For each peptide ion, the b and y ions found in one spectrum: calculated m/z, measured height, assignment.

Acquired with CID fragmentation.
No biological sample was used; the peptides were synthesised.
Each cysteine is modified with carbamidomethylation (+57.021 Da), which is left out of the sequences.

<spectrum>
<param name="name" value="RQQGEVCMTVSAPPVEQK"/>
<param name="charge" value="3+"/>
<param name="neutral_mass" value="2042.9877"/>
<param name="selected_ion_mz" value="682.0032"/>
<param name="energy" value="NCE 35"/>
<ions>
<peak mz="207.116" h="0.2" annotation="b3²⁺"/>
<peak mz="252.145" h="0.5" annotation="y4²⁺"/>
<peak mz="275.171" h="2.2" annotation="y2"/>
<peak mz="285.167" h="0.4" annotation="b2"/>
<peak mz="300.148" h="0.5" annotation="b5²⁺"/>
<peak mz="349.198" h="6.4" annotation="y6²⁺"/>
<peak mz="349.683" h="6.4" annotation="b6²⁺"/>
<peak mz="384.716" h="0.9" annotation="y7²⁺"/>
<peak mz="404.214" h="3.6" annotation="y3"/>
<peak mz="413.226" h="0.4" annotation="b3"/>
<peak mz="428.232" h="2.2" annotation="y8²⁺"/>
<peak mz="429.698" h="1.9" annotation="b7²⁺"/>
<peak mz="470.247" h="2.5" annotation="b4"/>
<peak mz="477.766" h="1.7" annotation="y9²⁺"/>
<peak mz="495.218" h="1.1" annotation="b8²⁺"/>
<peak mz="503.282" h="2.9" annotation="y4"/>
<peak mz="528.290" h="1.5" annotation="y10²⁺"/>
<peak mz="545.742" h="8.6" annotation="b9²⁺"/>
<peak mz="593.810" h="1.2" annotation="y11²⁺"/>
<peak mz="595.276" h="38.4" annotation="b10²⁺"/>
<peak mz="599.290" h="1.8" annotation="b5"/>
<peak mz="600.335" h="5.1" annotation="y5"/>
<peak mz="638.792" h="26.6" annotation="b11²⁺"/>
<peak mz="673.826" h="32.0" annotation="y12²⁺"/>
<peak mz="674.311" h="45.0" annotation="b12²⁺"/>
<peak mz="697.388" h="100.0" annotation="y6"/>
<peak mz="698.358" h="41.0" annotation="b6"/>
<peak mz="722.837" h="2.5" annotation="b13²⁺"/>
<peak mz="723.360" h="3.3" annotation="y13²⁺"/>
<peak mz="768.425" h="16.5" annotation="y7"/>
<peak mz="771.364" h="1.1" annotation="b14²⁺"/>
<peak mz="816.392" h="0.1" annotation="y15²⁺"/>
<peak mz="820.898" h="8.4" annotation="b15²⁺"/>
<peak mz="855.457" h="41.0" annotation="y8"/>
<peak mz="858.389" h="1.9" annotation="b7"/>
<peak mz="880.421" h="2.5" annotation="y16²⁺"/>
<peak mz="885.419" h="8.1" annotation="b16²⁺"/>
<peak mz="944.451" h="0.1" annotation="y17²⁺"/>
<peak mz="949.448" h="4.6" annotation="b17²⁺"/>
<peak mz="954.525" h="5.2" annotation="y9"/>
<peak mz="989.429" h="2.6" annotation="b8"/>
<peak mz="1055.573" h="0.5" annotation="y10"/>
<peak mz="1090.477" h="2.1" annotation="b9"/>
<peak mz="1186.614" h="0.1" annotation="y11"/>
<peak mz="1189.545" h="1.2" annotation="b10"/>
<peak mz="1276.577" h="0.1" annotation="b11"/>
<peak mz="1346.644" h="0.4" annotation="y12"/>
<peak mz="1347.614" h="0.7" annotation="b12"/>
</ions>
</spectrum>

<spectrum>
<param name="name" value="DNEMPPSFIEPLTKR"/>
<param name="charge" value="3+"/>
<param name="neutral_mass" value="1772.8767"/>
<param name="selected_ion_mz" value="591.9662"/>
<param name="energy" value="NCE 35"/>
<ions>
<peak mz="175.119" h="0.3" annotation="y1"/>
<peak mz="230.077" h="6.0" annotation="b2"/>
<peak mz="259.176" h="0.2" annotation="y4²⁺"/>
<peak mz="303.214" h="0.3" annotation="y2"/>
<peak mz="359.120" h="9.9" annotation="b3"/>
<peak mz="372.224" h="0.5" annotation="y6²⁺"/>
<peak mz="404.262" h="0.2" annotation="y3"/>
<peak mz="490.160" h="8.3" annotation="b4"/>
<peak mz="502.300" h="0.7" annotation="y8²⁺"/>
<peak mz="517.346" h="0.5" annotation="y4"/>
<peak mz="587.213" h="0.2" annotation="b5"/>
<peak mz="614.398" h="0.6" annotation="y5"/>
<peak mz="642.869" h="100.0" annotation="y11²⁺"/>
<peak mz="708.389" h="34.8" annotation="y12²⁺"/>
<peak mz="743.441" h="0.6" annotation="y6"/>
<peak mz="771.298" h="0.3" annotation="b7"/>
<peak mz="772.911" h="27.9" annotation="y13²⁺"/>
<peak mz="800.390" h="0.9" annotation="b14²⁺"/>
<peak mz="829.932" h="0.9" annotation="y14²⁺"/>
<peak mz="856.525" h="0.2" annotation="y7"/>
<peak mz="918.366" h="0.1" annotation="b8"/>
<peak mz="1003.594" h="0.1" annotation="y8"/>
<peak mz="1031.450" h="0.1" annotation="b9"/>
<peak mz="1090.625" h="0.1" annotation="y9"/>
<peak mz="1160.493" h="0.1" annotation="b10"/>
<peak mz="1257.546" h="0.1" annotation="b11"/>
<peak mz="1284.731" h="0.1" annotation="y11"/>
<peak mz="1370.630" h="0.1" annotation="b12"/>
</ions>
</spectrum>

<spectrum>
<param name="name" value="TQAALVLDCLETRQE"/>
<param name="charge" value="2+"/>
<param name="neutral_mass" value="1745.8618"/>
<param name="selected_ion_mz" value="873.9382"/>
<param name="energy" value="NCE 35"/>
<ions>
<peak mz="276.119" h="10.0" annotation="y2"/>
<peak mz="301.151" h="6.2" annotation="b3"/>
<peak mz="372.188" h="7.7" annotation="b4"/>
<peak mz="432.220" h="26.1" annotation="y3"/>
<peak mz="468.216" h="9.1" annotation="y7²⁺"/>
<peak mz="485.272" h="17.1" annotation="b5"/>
<peak mz="533.268" h="53.3" annotation="y4"/>
<peak mz="582.272" h="4.3" annotation="y9²⁺"/>
<peak mz="584.340" h="34.1" annotation="b6"/>
<peak mz="662.310" h="32.5" annotation="y5"/>
<peak mz="688.348" h="1.5" annotation="y11²⁺"/>
<peak mz="697.424" h="30.5" annotation="b7"/>
<peak mz="736.382" h="53.0" annotation="b13²⁺"/>
<peak mz="759.385" h="14.7" annotation="y13²⁺"/>
<peak mz="775.394" h="20.9" annotation="y6"/>
<peak mz="800.412" h="100.0" annotation="b14²⁺"/>
<peak mz="812.451" h="25.2" annotation="b8"/>
<peak mz="935.425" h="33.4" annotation="y7"/>
<peak mz="972.482" h="8.7" annotation="b9"/>
<peak mz="1050.452" h="58.9" annotation="y8"/>
<peak mz="1085.566" h="23.8" annotation="b10"/>
<peak mz="1163.536" h="77.6" annotation="y9"/>
<peak mz="1214.609" h="52.3" annotation="b11"/>
<peak mz="1262.604" h="42.6" annotation="y10"/>
<peak mz="1315.656" h="25.6" annotation="b12"/>
<peak mz="1375.689" h="12.8" annotation="y11"/>
<peak mz="1446.726" h="8.2" annotation="y12"/>
<peak mz="1471.757" h="66.1" annotation="b13"/>
<peak mz="1517.763" h="7.3" annotation="y13"/>
<peak mz="1599.816" h="1.4" annotation="b14"/>
<peak mz="1645.821" h="0.3" annotation="y14"/>
</ions>
</spectrum>

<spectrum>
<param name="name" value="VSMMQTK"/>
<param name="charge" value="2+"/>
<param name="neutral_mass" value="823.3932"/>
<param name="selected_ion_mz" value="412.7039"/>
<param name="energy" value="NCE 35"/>
<ions>
<peak mz="147.113" h="1.4" annotation="y1"/>
<peak mz="187.108" h="29.0" annotation="b2"/>
<peak mz="248.160" h="3.3" annotation="y2"/>
<peak mz="254.133" h="0.1" annotation="y4²⁺"/>
<peak mz="318.148" h="1.6" annotation="b3"/>
<peak mz="319.654" h="8.9" annotation="y5²⁺"/>
<peak mz="363.170" h="2.2" annotation="y6²⁺"/>
<peak mz="376.219" h="5.5" annotation="y3"/>
<peak mz="449.189" h="1.8" annotation="b4"/>
<peak mz="507.260" h="21.8" annotation="y4"/>
<peak mz="577.247" h="1.9" annotation="b5"/>
<peak mz="638.300" h="100.0" annotation="y5"/>
<peak mz="678.295" h="1.4" annotation="b6"/>
<peak mz="725.332" h="39.4" annotation="y6"/>
</ions>
</spectrum>

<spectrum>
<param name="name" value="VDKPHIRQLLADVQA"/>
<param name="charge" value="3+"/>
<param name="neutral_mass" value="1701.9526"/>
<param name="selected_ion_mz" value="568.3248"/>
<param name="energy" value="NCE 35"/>
<ions>
<peak mz="172.102" h="0.1" annotation="b3²⁺"/>
<peak mz="215.103" h="2.7" annotation="b2"/>
<peak mz="218.114" h="8.9" annotation="y2"/>
<peak mz="289.158" h="0.8" annotation="b5²⁺"/>
<peak mz="317.182" h="2.0" annotation="y3"/>
<peak mz="343.198" h="5.1" annotation="b3"/>
<peak mz="345.700" h="1.7" annotation="b6²⁺"/>
<peak mz="423.751" h="4.9" annotation="b7²⁺"/>
<peak mz="432.209" h="4.5" annotation="y4"/>
<peak mz="440.250" h="6.3" annotation="b4"/>
<peak mz="487.780" h="16.5" annotation="b8²⁺"/>
<peak mz="503.246" h="10.5" annotation="y5"/>
<peak mz="507.291" h="3.8" annotation="y9²⁺"/>
<peak mz="544.322" h="18.0" annotation="b9²⁺"/>
<peak mz="577.309" h="0.9" annotation="b5"/>
<peak mz="600.864" h="7.4" annotation="b10²⁺"/>
<peak mz="616.330" h="1.5" annotation="y6"/>
<peak mz="632.362" h="6.4" annotation="y11²⁺"/>
<peak mz="636.383" h="22.7" annotation="b11²⁺"/>
<peak mz="680.888" h="5.8" annotation="y12²⁺"/>
<peak mz="690.393" h="4.4" annotation="b6"/>
<peak mz="693.896" h="43.9" annotation="b12²⁺"/>
<peak mz="729.414" h="7.5" annotation="y7"/>
<peak mz="743.430" h="100.0" annotation="b13²⁺"/>
<peak mz="802.449" h="2.2" annotation="y14²⁺"/>
<peak mz="807.460" h="50.1" annotation="b14²⁺"/>
<peak mz="846.494" h="5.0" annotation="b7"/>
<peak mz="857.473" h="0.6" annotation="y8"/>
<peak mz="974.553" h="13.3" annotation="b8"/>
<peak mz="1200.721" h="0.1" annotation="b10"/>
<peak mz="1271.758" h="0.1" annotation="b11"/>
<peak mz="1386.785" h="0.1" annotation="b12"/>
</ions>
</spectrum>

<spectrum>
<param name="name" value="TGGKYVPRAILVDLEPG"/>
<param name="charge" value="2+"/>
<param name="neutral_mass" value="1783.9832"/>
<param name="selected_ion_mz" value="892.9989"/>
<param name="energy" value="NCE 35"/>
<ions>
<peak mz="302.135" h="0.4" annotation="y3"/>
<peak mz="344.193" h="1.0" annotation="b4"/>
<peak mz="415.219" h="0.3" annotation="y4"/>
<peak mz="430.243" h="0.1" annotation="b8²⁺"/>
<peak mz="465.761" h="0.1" annotation="b9²⁺"/>
<peak mz="507.256" h="2.0" annotation="b5"/>
<peak mz="522.303" h="0.4" annotation="b10²⁺"/>
<peak mz="530.246" h="0.8" annotation="y5"/>
<peak mz="578.846" h="1.5" annotation="b11²⁺"/>
<peak mz="590.340" h="0.1" annotation="y11²⁺"/>
<peak mz="606.325" h="7.1" annotation="b6"/>
<peak mz="628.380" h="8.1" annotation="b12²⁺"/>
<peak mz="629.314" h="1.4" annotation="y6"/>
<peak mz="639.874" h="0.1" annotation="y12²⁺"/>
<peak mz="685.893" h="17.2" annotation="b13²⁺"/>
<peak mz="703.377" h="0.7" annotation="b7"/>
<peak mz="721.406" h="0.5" annotation="y13²⁺"/>
<peak mz="742.398" h="15.0" annotation="y7"/>
<peak mz="742.435" h="15.0" annotation="b14²⁺"/>
<peak mz="785.454" h="2.1" annotation="y14²⁺"/>
<peak mz="806.956" h="100.0" annotation="b15²⁺"/>
<peak mz="813.964" h="0.7" annotation="y15²⁺"/>
<peak mz="842.475" h="0.2" annotation="y16²⁺"/>
<peak mz="855.482" h="5.8" annotation="y8"/>
<peak mz="855.483" h="5.8" annotation="b16²⁺"/>
<peak mz="859.478" h="0.5" annotation="b8"/>
<peak mz="926.519" h="0.1" annotation="y9"/>
<peak mz="930.516" h="0.9" annotation="b9"/>
<peak mz="1043.600" h="4.2" annotation="b10"/>
<peak mz="1082.620" h="0.2" annotation="y10"/>
<peak mz="1156.684" h="4.0" annotation="b11"/>
<peak mz="1179.673" h="7.8" annotation="y11"/>
<peak mz="1255.752" h="10.5" annotation="b12"/>
<peak mz="1278.742" h="2.4" annotation="y12"/>
<peak mz="1370.779" h="5.1" annotation="b13"/>
<peak mz="1441.805" h="1.8" annotation="y13"/>
<peak mz="1483.863" h="3.3" annotation="b14"/>
<peak mz="1569.900" h="0.1" annotation="y14"/>
<peak mz="1612.906" h="9.8" annotation="b15"/>
</ions>
</spectrum>

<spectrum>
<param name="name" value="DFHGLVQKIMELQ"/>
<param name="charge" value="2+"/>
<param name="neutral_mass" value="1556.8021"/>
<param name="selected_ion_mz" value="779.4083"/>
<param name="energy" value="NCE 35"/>
<ions>
<peak mz="260.160" h="8.2" annotation="y2"/>
<peak mz="263.103" h="0.3" annotation="b2"/>
<peak mz="335.171" h="0.2" annotation="b6²⁺"/>
<peak mz="381.215" h="0.2" annotation="y6²⁺"/>
<peak mz="389.203" h="2.4" annotation="y3"/>
<peak mz="399.201" h="0.2" annotation="b7²⁺"/>
<peak mz="400.162" h="9.1" annotation="b3"/>
<peak mz="445.244" h="0.4" annotation="y7²⁺"/>
<peak mz="457.183" h="8.0" annotation="b4"/>
<peak mz="463.248" h="0.7" annotation="b8²⁺"/>
<peak mz="494.778" h="0.2" annotation="y8²⁺"/>
<peak mz="520.244" h="9.7" annotation="y4"/>
<peak mz="551.320" h="0.1" annotation="y9²⁺"/>
<peak mz="570.267" h="22.7" annotation="b5"/>
<peak mz="579.831" h="0.2" annotation="y10²⁺"/>
<peak mz="585.310" h="3.9" annotation="b10²⁺"/>
<peak mz="633.328" h="4.5" annotation="y5"/>
<peak mz="648.361" h="42.7" annotation="y11²⁺"/>
<peak mz="649.832" h="27.7" annotation="b11²⁺"/>
<peak mz="669.336" h="30.5" annotation="b6"/>
<peak mz="706.374" h="100.0" annotation="b12²⁺"/>
<peak mz="721.895" h="16.4" annotation="y12²⁺"/>
<peak mz="761.423" h="20.0" annotation="y6"/>
<peak mz="797.394" h="22.8" annotation="b7"/>
<peak mz="889.481" h="15.0" annotation="y7"/>
<peak mz="925.489" h="9.2" annotation="b8"/>
<peak mz="988.550" h="20.0" annotation="y8"/>
<peak mz="1038.573" h="14.1" annotation="b9"/>
<peak mz="1101.634" h="5.5" annotation="y9"/>
<peak mz="1158.655" h="21.0" annotation="y10"/>
<peak mz="1169.614" h="18.6" annotation="b10"/>
<peak mz="1295.714" h="0.6" annotation="y11"/>
<peak mz="1298.656" h="21.8" annotation="b11"/>
<peak mz="1411.740" h="16.6" annotation="b12"/>
</ions>
</spectrum>

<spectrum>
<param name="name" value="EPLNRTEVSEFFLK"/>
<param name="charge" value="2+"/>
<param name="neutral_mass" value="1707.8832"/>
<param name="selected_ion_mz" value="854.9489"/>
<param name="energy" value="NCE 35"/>
<ions>
<peak mz="260.197" h="2.2" annotation="y2"/>
<peak mz="340.187" h="0.3" annotation="b3"/>
<peak mz="407.265" h="4.4" annotation="y3"/>
<peak mz="420.714" h="0.2" annotation="b7²⁺"/>
<peak mz="435.242" h="1.4" annotation="y7²⁺"/>
<peak mz="454.230" h="0.3" annotation="b4"/>
<peak mz="470.248" h="0.5" annotation="b8²⁺"/>
<peak mz="550.287" h="0.8" annotation="y9²⁺"/>
<peak mz="554.334" h="9.4" annotation="y4"/>
<peak mz="578.286" h="2.1" annotation="b10²⁺"/>
<peak mz="610.331" h="2.3" annotation="b5"/>
<peak mz="628.338" h="1.3" annotation="y10²⁺"/>
<peak mz="651.820" h="2.1" annotation="b11²⁺"/>
<peak mz="683.376" h="9.7" annotation="y5"/>
<peak mz="685.359" h="2.3" annotation="y11²⁺"/>
<peak mz="711.378" h="5.1" annotation="b6"/>
<peak mz="725.354" h="3.5" annotation="b12²⁺"/>
<peak mz="741.901" h="5.9" annotation="y12²⁺"/>
<peak mz="770.408" h="7.0" annotation="y6"/>
<peak mz="781.896" h="5.9" annotation="b13²⁺"/>
<peak mz="790.428" h="100.0" annotation="y13²⁺"/>
<peak mz="840.421" h="11.8" annotation="b7"/>
<peak mz="869.477" h="3.4" annotation="y7"/>
<peak mz="939.489" h="3.8" annotation="b8"/>
<peak mz="998.519" h="1.7" annotation="y8"/>
<peak mz="1026.521" h="4.2" annotation="b9"/>
<peak mz="1099.567" h="3.8" annotation="y9"/>
<peak mz="1155.564" h="8.9" annotation="b10"/>
<peak mz="1255.668" h="0.3" annotation="y10"/>
<peak mz="1302.632" h="6.8" annotation="b11"/>
<peak mz="1369.711" h="1.1" annotation="y11"/>
<peak mz="1449.701" h="7.7" annotation="b12"/>
<peak mz="1562.785" h="6.5" annotation="b13"/>
<peak mz="1579.848" h="0.2" annotation="y13"/>
</ions>
</spectrum>

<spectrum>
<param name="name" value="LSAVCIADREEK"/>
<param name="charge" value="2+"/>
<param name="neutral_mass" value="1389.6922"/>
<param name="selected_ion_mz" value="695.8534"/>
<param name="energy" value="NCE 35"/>
<ions>
<peak mz="201.123" h="0.9" annotation="b2"/>
<peak mz="272.160" h="3.9" annotation="b3"/>
<peak mz="276.155" h="14.4" annotation="y2"/>
<peak mz="371.229" h="8.7" annotation="b4"/>
<peak mz="374.185" h="2.1" annotation="y6²⁺"/>
<peak mz="405.198" h="1.9" annotation="y3"/>
<peak mz="493.758" h="3.2" annotation="b9²⁺"/>
<peak mz="510.743" h="14.1" annotation="y8²⁺"/>
<peak mz="531.260" h="6.2" annotation="b5"/>
<peak mz="558.279" h="3.6" annotation="b10²⁺"/>
<peak mz="560.277" h="15.8" annotation="y9²⁺"/>
<peak mz="561.299" h="100.0" annotation="y4"/>
<peak mz="595.795" h="40.1" annotation="y10²⁺"/>
<peak mz="622.801" h="10.9" annotation="b11²⁺"/>
<peak mz="639.311" h="36.3" annotation="y11²⁺"/>
<peak mz="644.344" h="11.5" annotation="b6"/>
<peak mz="676.326" h="19.9" annotation="y5"/>
<peak mz="715.381" h="5.0" annotation="b7"/>
<peak mz="747.363" h="42.0" annotation="y6"/>
<peak mz="830.408" h="41.4" annotation="b8"/>
<peak mz="860.447" h="25.7" annotation="y7"/>
<peak mz="986.509" h="12.2" annotation="b9"/>
<peak mz="1020.478" h="60.9" annotation="y8"/>
<peak mz="1115.551" h="63.6" annotation="b10"/>
<peak mz="1119.546" h="9.6" annotation="y9"/>
<peak mz="1190.583" h="3.3" annotation="y10"/>
<peak mz="1244.594" h="32.1" annotation="b11"/>
<peak mz="1277.615" h="1.5" annotation="y11"/>
</ions>
</spectrum>

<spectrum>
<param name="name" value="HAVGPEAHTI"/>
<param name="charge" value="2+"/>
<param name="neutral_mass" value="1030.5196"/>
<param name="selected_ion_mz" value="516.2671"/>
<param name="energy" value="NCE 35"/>
<ions>
<peak mz="209.103" h="38.7" annotation="b2"/>
<peak mz="233.150" h="5.6" annotation="y2"/>
<peak mz="285.648" h="0.7" annotation="y5²⁺"/>
<peak mz="296.148" h="0.8" annotation="b6²⁺"/>
<peak mz="308.172" h="15.2" annotation="b3"/>
<peak mz="362.685" h="0.4" annotation="y7²⁺"/>
<peak mz="365.193" h="4.3" annotation="b4"/>
<peak mz="370.208" h="8.0" annotation="y3"/>
<peak mz="400.196" h="26.0" annotation="b8²⁺"/>
<peak mz="412.219" h="1.0" annotation="y8²⁺"/>
<peak mz="441.246" h="12.1" annotation="y4"/>
<peak mz="447.738" h="1.4" annotation="y9²⁺"/>
<peak mz="450.720" h="100.0" annotation="b9²⁺"/>
<peak mz="462.246" h="1.6" annotation="b5"/>
<peak mz="570.288" h="0.7" annotation="y5"/>
<peak mz="591.289" h="18.3" annotation="b6"/>
<peak mz="662.326" h="13.7" annotation="b7"/>
<peak mz="667.341" h="6.0" annotation="y6"/>
<peak mz="724.362" h="25.7" annotation="y7"/>
<peak mz="799.385" h="7.9" annotation="b8"/>
<peak mz="823.431" h="39.4" annotation="y8"/>
<peak mz="894.468" h="10.0" annotation="y9"/>
<peak mz="900.432" h="2.2" annotation="b9"/>
</ions>
</spectrum>

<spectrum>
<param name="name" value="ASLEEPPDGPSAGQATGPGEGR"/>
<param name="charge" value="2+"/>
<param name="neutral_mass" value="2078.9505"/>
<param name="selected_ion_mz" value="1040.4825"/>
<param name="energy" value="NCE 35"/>
<ions>
<peak mz="361.183" h="0.3" annotation="y3"/>
<peak mz="401.203" h="2.9" annotation="b4"/>
<peak mz="418.204" h="1.7" annotation="y4"/>
<peak mz="515.257" h="23.2" annotation="y5"/>
<peak mz="530.246" h="11.2" annotation="b5"/>
<peak mz="572.279" h="46.8" annotation="y6"/>
<peak mz="621.297" h="2.6" annotation="y14²⁺"/>
<peak mz="627.298" h="3.8" annotation="b6"/>
<peak mz="673.326" h="39.4" annotation="y7"/>
<peak mz="678.811" h="0.6" annotation="y15²⁺"/>
<peak mz="724.351" h="1.4" annotation="b7"/>
<peak mz="727.337" h="8.2" annotation="y16²⁺"/>
<peak mz="744.363" h="33.3" annotation="y8"/>
<peak mz="839.378" h="38.7" annotation="b8"/>
<peak mz="872.422" h="7.4" annotation="y9"/>
<peak mz="896.400" h="21.6" annotation="b9"/>
<peak mz="929.444" h="46.2" annotation="y10"/>
<peak mz="961.448" h="16.9" annotation="y20²⁺"/>
<peak mz="993.452" h="2.0" annotation="b10"/>
<peak mz="1000.481" h="13.5" annotation="y11"/>
<peak mz="1080.484" h="6.5" annotation="b11"/>
<peak mz="1087.513" h="1.4" annotation="y12"/>
<peak mz="1151.521" h="28.9" annotation="b12"/>
<peak mz="1184.565" h="26.2" annotation="y13"/>
<peak mz="1208.543" h="4.1" annotation="b13"/>
<peak mz="1241.587" h="100.0" annotation="y14"/>
<peak mz="1336.602" h="14.7" annotation="b14"/>
<peak mz="1356.614" h="4.3" annotation="y15"/>
<peak mz="1407.639" h="18.2" annotation="b15"/>
<peak mz="1453.667" h="16.5" annotation="y16"/>
<peak mz="1508.686" h="27.1" annotation="b16"/>
<peak mz="1550.719" h="79.9" annotation="y17"/>
<peak mz="1565.708" h="17.9" annotation="b17"/>
<peak mz="1662.761" h="2.3" annotation="b18"/>
<peak mz="1808.805" h="2.0" annotation="y19"/>
<peak mz="1848.825" h="11.4" annotation="b20"/>
<peak mz="1905.846" h="1.6" annotation="b21"/>
</ions>
</spectrum>

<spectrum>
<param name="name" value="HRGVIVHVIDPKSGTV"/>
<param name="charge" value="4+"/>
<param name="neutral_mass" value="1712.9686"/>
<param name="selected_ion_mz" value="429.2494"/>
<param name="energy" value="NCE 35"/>
<ions>
<peak mz="147.587" h="0.2" annotation="b2²⁺"/>
<peak mz="150.757" h="0.1" annotation="b4³⁺"/>
<peak mz="176.098" h="0.3" annotation="b3²⁺"/>
<peak mz="188.452" h="0.1" annotation="b5³⁺"/>
<peak mz="219.134" h="0.4" annotation="y2"/>
<peak mz="221.475" h="0.1" annotation="b6³⁺"/>
<peak mz="225.632" h="0.6" annotation="b4²⁺"/>
<peak mz="246.145" h="0.5" annotation="y5²⁺"/>
<peak mz="267.161" h="3.8" annotation="b7³⁺"/>
<peak mz="282.174" h="1.0" annotation="b5²⁺"/>
<peak mz="294.671" h="11.5" annotation="y6²⁺"/>
<peak mz="300.184" h="13.1" annotation="b8³⁺"/>
<peak mz="331.708" h="1.7" annotation="b6²⁺"/>
<peak mz="337.879" h="17.4" annotation="b9³⁺"/>
<peak mz="351.189" h="0.9" annotation="b3"/>
<peak mz="352.185" h="1.2" annotation="y7²⁺"/>
<peak mz="363.187" h="0.6" annotation="y4"/>
<peak mz="376.221" h="100.0" annotation="b10³⁺"/>
<peak mz="384.552" h="1.3" annotation="y11³⁺"/>
<peak mz="400.238" h="57.9" annotation="b7²⁺"/>
<peak mz="408.572" h="2.9" annotation="b11³⁺"/>
<peak mz="408.727" h="2.9" annotation="y8²⁺"/>
<peak mz="422.247" h="0.3" annotation="y12³⁺"/>
<peak mz="449.772" h="41.4" annotation="b8²⁺"/>
<peak mz="450.257" h="19.7" annotation="b4"/>
<peak mz="451.270" h="2.9" annotation="b12³⁺"/>
<peak mz="455.270" h="0.8" annotation="y13³⁺"/>
<peak mz="458.261" h="2.0" annotation="y9²⁺"/>
<peak mz="474.277" h="1.2" annotation="y14³⁺"/>
<peak mz="480.281" h="0.9" annotation="b13³⁺"/>
<peak mz="491.282" h="1.4" annotation="y5"/>
<peak mz="499.288" h="1.2" annotation="b14³⁺"/>
<peak mz="506.314" h="4.0" annotation="b9²⁺"/>
<peak mz="526.310" h="0.9" annotation="y15³⁺"/>
<peak mz="526.790" h="0.9" annotation="y10²⁺"/>
<peak mz="532.970" h="11.3" annotation="b15³⁺"/>
<peak mz="563.828" h="21.0" annotation="b10²⁺"/>
<peak mz="576.325" h="0.4" annotation="y11²⁺"/>
<peak mz="588.335" h="38.0" annotation="y6"/>
<peak mz="612.354" h="1.5" annotation="b11²⁺"/>
<peak mz="662.410" h="7.4" annotation="b6"/>
<peak mz="676.401" h="1.0" annotation="b12²⁺"/>
<peak mz="682.401" h="0.3" annotation="y13²⁺"/>
<peak mz="703.362" h="17.1" annotation="y7"/>
<peak mz="710.912" h="0.4" annotation="y14²⁺"/>
<peak mz="799.469" h="0.7" annotation="b7"/>
<peak mz="816.446" h="4.9" annotation="y8"/>
<peak mz="898.537" h="0.1" annotation="b8"/>
<peak mz="915.515" h="0.2" annotation="y9"/>
<peak mz="1011.621" h="0.1" annotation="b9"/>
<peak mz="1126.648" h="0.2" annotation="b10"/>
</ions>
</spectrum>

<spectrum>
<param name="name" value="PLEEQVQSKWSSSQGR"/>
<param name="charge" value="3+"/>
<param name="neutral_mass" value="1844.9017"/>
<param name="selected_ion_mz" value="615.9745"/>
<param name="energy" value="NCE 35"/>
<ions>
<peak mz="175.119" h="0.1" annotation="y1"/>
<peak mz="211.144" h="5.0" annotation="b2"/>
<peak mz="224.119" h="0.3" annotation="y4²⁺"/>
<peak mz="232.140" h="1.2" annotation="y2"/>
<peak mz="311.151" h="0.9" annotation="y6²⁺"/>
<peak mz="340.187" h="4.8" annotation="b3"/>
<peak mz="360.199" h="1.4" annotation="y3"/>
<peak mz="404.191" h="2.9" annotation="y7²⁺"/>
<peak mz="447.231" h="4.6" annotation="y4"/>
<peak mz="468.238" h="4.7" annotation="y8²⁺"/>
<peak mz="469.229" h="5.9" annotation="b4"/>
<peak mz="511.754" h="7.9" annotation="y9²⁺"/>
<peak mz="520.275" h="3.2" annotation="b9²⁺"/>
<peak mz="534.263" h="12.6" annotation="y5"/>
<peak mz="575.784" h="6.6" annotation="y10²⁺"/>
<peak mz="597.288" h="9.0" annotation="b5"/>
<peak mz="613.314" h="0.1" annotation="b10²⁺"/>
<peak mz="621.295" h="8.6" annotation="y6"/>
<peak mz="625.318" h="5.8" annotation="y11²⁺"/>
<peak mz="656.830" h="3.4" annotation="b11²⁺"/>
<peak mz="689.347" h="11.6" annotation="y12²⁺"/>
<peak mz="696.356" h="7.8" annotation="b6"/>
<peak mz="700.346" h="1.5" annotation="b12²⁺"/>
<peak mz="743.862" h="1.6" annotation="b13²⁺"/>
<peak mz="753.868" h="21.5" annotation="y13²⁺"/>
<peak mz="807.374" h="27.2" annotation="y7"/>
<peak mz="818.390" h="100.0" annotation="y14²⁺"/>
<peak mz="824.415" h="6.3" annotation="b7"/>
<peak mz="836.402" h="2.1" annotation="b15²⁺"/>
<peak mz="874.932" h="21.7" annotation="y15²⁺"/>
<peak mz="911.447" h="3.7" annotation="b8"/>
<peak mz="935.469" h="1.6" annotation="y8"/>
<peak mz="1022.501" h="2.7" annotation="y9"/>
<peak mz="1039.542" h="5.4" annotation="b9"/>
<peak mz="1150.560" h="1.0" annotation="y10"/>
<peak mz="1225.621" h="0.3" annotation="b10"/>
<peak mz="1249.628" h="0.1" annotation="y11"/>
<peak mz="1399.685" h="0.3" annotation="b12"/>
</ions>
</spectrum>

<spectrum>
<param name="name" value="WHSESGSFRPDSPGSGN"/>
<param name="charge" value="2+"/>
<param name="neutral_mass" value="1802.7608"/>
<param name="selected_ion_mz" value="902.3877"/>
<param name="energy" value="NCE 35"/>
<ions>
<peak mz="324.146" h="66.7" annotation="b2"/>
<peak mz="411.178" h="6.2" annotation="b3"/>
<peak mz="431.188" h="23.6" annotation="y5"/>
<peak mz="518.221" h="52.9" annotation="y6"/>
<peak mz="540.220" h="6.9" annotation="b4"/>
<peak mz="627.252" h="4.4" annotation="b5"/>
<peak mz="633.247" h="2.7" annotation="y7"/>
<peak mz="684.274" h="7.8" annotation="b6"/>
<peak mz="687.297" h="3.9" annotation="b12²⁺"/>
<peak mz="730.300" h="44.1" annotation="y8"/>
<peak mz="740.819" h="6.6" annotation="y15²⁺"/>
<peak mz="764.334" h="16.8" annotation="b14²⁺"/>
<peak mz="771.306" h="10.1" annotation="b7"/>
<peak mz="807.850" h="44.0" annotation="b15²⁺"/>
<peak mz="809.348" h="29.1" annotation="y16²⁺"/>
<peak mz="836.361" h="92.1" annotation="b16²⁺"/>
<peak mz="886.401" h="38.3" annotation="y9"/>
<peak mz="918.374" h="15.2" annotation="b8"/>
<peak mz="1033.470" h="6.3" annotation="y10"/>
<peak mz="1074.475" h="63.0" annotation="b9"/>
<peak mz="1120.502" h="10.4" annotation="y11"/>
<peak mz="1177.523" h="30.4" annotation="y12"/>
<peak mz="1264.555" h="32.5" annotation="y13"/>
<peak mz="1286.555" h="93.5" annotation="b11"/>
<peak mz="1373.587" h="31.2" annotation="b12"/>
<peak mz="1393.598" h="28.7" annotation="y14"/>
<peak mz="1480.630" h="100.0" annotation="y15"/>
<peak mz="1617.689" h="1.1" annotation="y16"/>
</ions>
</spectrum>